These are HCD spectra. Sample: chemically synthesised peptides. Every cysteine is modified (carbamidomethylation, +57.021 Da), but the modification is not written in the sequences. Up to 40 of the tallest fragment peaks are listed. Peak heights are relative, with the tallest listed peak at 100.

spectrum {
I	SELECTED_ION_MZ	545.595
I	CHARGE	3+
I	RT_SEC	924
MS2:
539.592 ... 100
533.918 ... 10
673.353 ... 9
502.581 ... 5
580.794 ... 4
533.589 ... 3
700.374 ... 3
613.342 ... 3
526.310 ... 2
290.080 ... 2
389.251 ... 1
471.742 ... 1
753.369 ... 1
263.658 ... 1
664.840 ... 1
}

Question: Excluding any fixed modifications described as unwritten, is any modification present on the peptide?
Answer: No, nothing to report.

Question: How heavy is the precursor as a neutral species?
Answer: That works out to 1633.763 Da: (m/z − 1.00728) × 3.

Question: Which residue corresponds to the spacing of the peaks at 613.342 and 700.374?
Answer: Subtraction gives 87.032, which matches the residue mass of serine (S) (87.032).

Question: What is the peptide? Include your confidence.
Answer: ECGKAFNQSSHLTR 99%

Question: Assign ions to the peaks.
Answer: 263.658 y_4^2; 290.080 b_2; 389.251 y_3; 471.742 y_8^2; 502.581 y_13^3; 526.310 y_4; 539.592 prec-18^3; 580.794 y_10^2; 613.342 y_5; 664.840 y_12-17^2; 673.353 y_12^2; 700.374 y_6; 753.369 y_13^2